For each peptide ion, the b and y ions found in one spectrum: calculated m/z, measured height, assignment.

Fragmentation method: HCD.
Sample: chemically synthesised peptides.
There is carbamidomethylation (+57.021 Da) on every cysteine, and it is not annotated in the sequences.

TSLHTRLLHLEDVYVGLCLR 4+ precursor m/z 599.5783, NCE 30
<peaks>
175.119 | 4 = y1
281.163 | 4 = y4++
288.203 | 5 = y2
359.207 | 6 = y6++
448.234 | 22 = y3
472.925 | 8 = b12+++
530.307 | 11 = b9++
560.302 | 3 = b14+++
561.318 | 13 = y4
586.849 | 10 = b10++
618.339 | 100 = y5
619.345 | 28 = y15+++
651.370 | 7 = b11++
708.883 | 82 = b12++
717.408 | 26 = y6
758.418 | 76 = b13++
839.949 | 34 = b14++
880.471 | 6 = y7
917.994 | 7 = b16++
922.547 | 5 = b8
</peaks>

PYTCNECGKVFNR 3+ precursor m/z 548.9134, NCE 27
<peaks>
175.119 | 2 = y1
261.123 | 13 = b2
268.153 | 1 = y4++
289.162 | 2 = y2
332.200 | 1 = y5++
360.711 | 1 = y6++
362.171 | 3 = b3
436.230 | 9 = y3
440.727 | 6 = y7++
505.248 | 1 = y8++
522.202 | 1 = b4
535.299 | 12 = y4
562.269 | 5 = y9++
605.255 | 2 = b10++
636.245 | 1 = b5
642.285 | 19 = y10++
663.394 | 1 = y5
692.808 | 100 = y11++
720.415 | 5 = y6
735.811 | 1 = b12++
774.340 | 55 = y12++
880.446 | 4 = y7
925.318 | 1 = b7
982.339 | 1 = b8
1009.488 | 2 = y8
1110.434 | 1 = b9
1123.531 | 3 = y9
1283.562 | 1 = y10
</peaks>

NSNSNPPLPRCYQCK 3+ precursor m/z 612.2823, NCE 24
<peaks>
147.113 | 3 = y1
202.082 | 16 = b2
307.143 | 1 = y2
316.125 | 4 = b3
403.157 | 3 = b4
506.229 | 4 = y7++
517.200 | 3 = b5
562.771 | 2 = y8++
598.265 | 2 = y4
611.297 | 12 = y9++
659.823 | 100 = y10++
716.845 | 17 = y11++
760.361 | 30 = y12++
817.382 | 43 = y13++
844.867 | 1 = b14++
860.898 | 10 = y14++
1011.450 | 2 = y7
</peaks>

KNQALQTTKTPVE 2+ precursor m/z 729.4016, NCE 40
<peaks>
148.060 | 15 = y1
243.145 | 21 = b2
247.129 | 49 = y2
342.195 | 1 = b6++
344.182 | 100 = y3
371.204 | 15 = b3
442.241 | 16 = b4
443.243 | 2 = b8++
445.229 | 21 = y4
452.243 | 1 = y8++
555.325 | 18 = b5
557.814 | 4 = b10++
573.324 | 5 = y5
606.341 | 1 = b11++
674.372 | 3 = y6
683.383 | 9 = b6
775.420 | 2 = y7
784.431 | 5 = b7
885.479 | 7 = b8
903.478 | 1 = y8
1013.574 | 5 = b9
1016.562 | 1 = y9
1114.621 | 3 = b10
</peaks>

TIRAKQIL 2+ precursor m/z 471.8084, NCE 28
<peaks>
132.102 | 9 = y1
215.139 | 6 = b2
245.186 | 25 = y2
285.690 | 3 = b5++
349.719 | 36 = b6++
371.240 | 6 = b3
373.245 | 2 = y3
406.261 | 100 = b7++
421.285 | 2 = y7++
442.277 | 4 = b4
501.340 | 1 = y4
570.372 | 50 = b5
572.377 | 2 = y5
698.431 | 63 = b6
728.478 | 8 = y6
811.515 | 8 = b7
841.562 | 1 = y7
</peaks>

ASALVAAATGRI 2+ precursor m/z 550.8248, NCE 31
<peaks>
132.102 | 1 = y1
159.076 | 3 = b2
230.114 | 17 = b3
288.203 | 1 = y2
330.195 | 1 = y7++
343.198 | 36 = b4
345.224 | 8 = y3
379.730 | 1 = y8++
436.272 | 1 = y9++
442.266 | 13 = b5
446.272 | 14 = y4
513.303 | 5 = b6
517.309 | 26 = y5
584.340 | 2 = b7
588.346 | 43 = y6
655.377 | 1 = b8
659.383 | 100 = y7
758.452 | 47 = y8
871.536 | 7 = y9
942.573 | 3 = y10
969.548 | 1 = b11
1029.605 | 1 = y11
</peaks>

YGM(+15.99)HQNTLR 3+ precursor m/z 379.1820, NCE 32
<peaks>
175.119 | 42 = y1
253.097 | 1 = b4++
288.203 | 16 = y2
368.127 | 2 = b3
384.709 | 100 = y6++
389.251 | 20 = y3
458.227 | 5 = y7++
481.213 | 2 = b8++
486.738 | 11 = y8++
503.294 | 50 = y4
505.186 | 2 = b4
631.352 | 86 = y5
633.245 | 1 = b5
768.411 | 35 = y6
</peaks>

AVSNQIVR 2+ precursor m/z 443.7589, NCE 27
<peaks>
171.113 | 21 = b2
175.119 | 7 = y1
258.145 | 2 = b3
258.169 | 1 = y4++
274.187 | 7 = y2
315.190 | 1 = y5++
358.706 | 3 = y6++
372.188 | 1 = b4
387.271 | 8 = y3
408.240 | 2 = y7++
500.246 | 1 = b5
515.330 | 9 = y4
613.330 | 1 = b6
629.373 | 11 = y5
712.399 | 1 = b7
716.405 | 100 = y6
815.473 | 1 = y7
</peaks>

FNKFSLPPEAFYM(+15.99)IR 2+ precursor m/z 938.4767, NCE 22
<peaks>
390.214 | 8 = b3
537.282 | 8 = b4
624.314 | 5 = b5
737.398 | 69 = b6
807.921 | 11 = y13++
834.451 | 2 = b7
864.943 | 2 = y14++
1042.503 | 5 = y8
1139.555 | 100 = y9
1252.639 | 7 = y10
1486.740 | 6 = y12
</peaks>

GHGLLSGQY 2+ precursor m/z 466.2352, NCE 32
<peaks>
182.081 | 100 = y1
195.088 | 25 = b2
252.109 | 33 = b3
283.158 | 2 = b6++
310.140 | 3 = y2
311.669 | 3 = b7++
365.193 | 46 = b4
478.277 | 58 = b5
565.309 | 47 = b6
622.331 | 27 = b7
750.389 | 31 = b8
</peaks>